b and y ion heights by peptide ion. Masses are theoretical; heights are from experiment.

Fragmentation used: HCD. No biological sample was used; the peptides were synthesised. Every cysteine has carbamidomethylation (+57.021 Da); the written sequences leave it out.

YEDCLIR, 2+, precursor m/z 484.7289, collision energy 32
175.12	170	y1
288.20	100	y2
293.11	130	b2
401.29	90	y3
408.14	30	b3
561.32	350	y4
676.34	999	y5
805.39	569	y6

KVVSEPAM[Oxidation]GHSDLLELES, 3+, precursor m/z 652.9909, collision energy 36
106.05	604	y1
228.17	186	b2
235.09	139	y2
327.24	163	b3
348.18	46	y3
414.27	70	b4
526.76	70	b10 2+
543.31	279	b5
570.28	116	b11 2+
627.79	883	b12 2+
684.33	999	b13 2+
740.88	511	b14 2+
805.40	929	b15 2+
858.44	116	b8
861.94	139	b16 2+
915.46	116	b9

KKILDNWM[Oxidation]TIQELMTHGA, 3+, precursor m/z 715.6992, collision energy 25
129.10	642	b2 2+
257.20	71	b2
284.14	143	y3
370.28	71	b3
385.18	214	y4
483.37	143	b4
500.25	143	y9 2+
516.22	285	y5
523.28	214	b8 2+
573.80	500	b9 2+
598.39	214	b5
629.31	428	y6
630.34	785	b10 2+
694.37	714	b11 2+
758.35	500	y7
758.90	357	b12 2+
815.44	214	b13 2+
880.96	143	b14 2+
886.41	999	y8
898.51	143	b7
931.48	71	b15 2+
999.49	214	y9
1045.55	143	b8
1100.54	285	y10
1146.60	71	b9

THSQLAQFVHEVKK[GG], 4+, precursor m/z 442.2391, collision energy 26
131.08	50	y1 2+
227.61	50	b4 2+
239.11	250	b2
261.16	160	y1
284.15	70	b5 2+
319.67	80	b6 2+
326.15	50	b3
376.88	30	y8 3+
377.71	310	y5 2+
389.25	70	y2
427.25	180	y6 2+
438.25	40	y10 3+
454.20	999	b4
488.32	90	y3
500.78	500	y7 2+
564.81	709	y8 2+
567.29	779	b5
575.29	30	b10 2+
600.33	719	y9 2+
617.36	150	y4
638.33	180	b6
656.87	80	y10 2+
754.42	260	y5
766.38	60	b7
853.49	90	y6
1000.56	40	y7

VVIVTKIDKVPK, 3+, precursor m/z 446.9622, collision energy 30
147.11	50	y1
199.14	410	b2
244.17	779	y2
312.23	50	b3
343.23	60	y3
414.27	100	y7 2+
464.79	410	y8 2+
471.33	80	y4
514.33	450	y9 2+
570.87	999	y10 2+
586.36	130	y5
620.41	290	y11 2+
699.44	170	y6
827.53	60	y7
928.58	220	y8
996.65	50	b9
1027.65	60	y9

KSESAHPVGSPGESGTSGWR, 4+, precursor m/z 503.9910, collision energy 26
175.12	50	y1
253.13	50	y4 2+
303.65	100	y5 2+
320.66	50	b6 2+
345.18	20	b3
361.20	50	y2
375.68	60	y7 2+
378.86	20	b12 3+
418.22	350	y3
418.72	40	b8 2+
421.87	70	b13 3+
447.23	50	b9 2+
450.88	70	b14 3+
469.89	30	b15 3+
490.74	829	b10 2+
503.57	110	b16 3+
505.25	669	y4
517.24	60	y10 2+
539.27	50	b11 2+
567.78	959	b12 2+
606.30	330	y5
632.30	999	b13 2+
640.30	290	b6
663.32	400	y6
675.82	160	b14 2+
704.33	160	b15 2+
750.35	260	y7
754.85	30	b16 2+
836.43	40	b8
879.40	10	y8
893.45	10	b9
936.42	10	y9
980.48	90	b10

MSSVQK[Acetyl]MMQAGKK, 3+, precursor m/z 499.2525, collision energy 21
147.11	10	y1
219.08	80	b2
352.18	10	b6 2+
403.27	10	y4
482.26	20	y8 2+
531.32	10	y5
546.29	60	y9 2+
595.82	60	y10 2+
639.34	500	y11 2+
662.37	20	y6
682.85	999	y12 2+
703.34	10	b6
793.41	10	y7

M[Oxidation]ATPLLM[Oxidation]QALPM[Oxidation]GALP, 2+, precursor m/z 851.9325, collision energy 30
116.07	451	y1
219.08	564	b2
229.15	387	y2
320.13	290	b3
530.26	129	b5
601.30	387	y6
643.35	242	b6
790.38	97	b7
918.44	113	b8
989.48	354	b9
1102.56	999	b10
1474.71	81	b14

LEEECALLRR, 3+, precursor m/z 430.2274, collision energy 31
175.12	140	y1
243.13	100	b2
279.20	10	y4 2+
314.72	30	y5 2+
394.73	190	y6 2+
444.30	10	y3
459.25	250	y7 2+
523.77	969	y8 2+
557.39	10	y4
588.30	999	y9 2+
628.43	20	y5
788.46	20	y6

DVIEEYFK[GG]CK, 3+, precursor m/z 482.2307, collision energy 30
147.11	200	y1
215.10	819	b2
307.14	699	y2
328.19	80	b3
348.68	100	y4 2+
430.21	150	y5 2+
457.23	130	b4
494.73	40	y6 2+
549.28	999	y3
559.25	140	y7 2+
586.27	90	b5
615.79	230	y8 2+
696.35	859	y4
859.41	749	y5
988.46	999	y6
1117.50	450	y7

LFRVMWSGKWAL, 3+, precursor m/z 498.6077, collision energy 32
132.10	280	y1
203.14	70	y2
324.19	60	b5 2+
389.22	160	y3
417.26	280	b3
460.74	60	b7 2+
516.33	310	b4
574.33	300	y5
617.33	150	y10 2+
647.37	999	b5
661.37	480	y6
681.86	160	b11 2+
690.87	240	y11 2+
833.45	170	b6
847.45	120	y7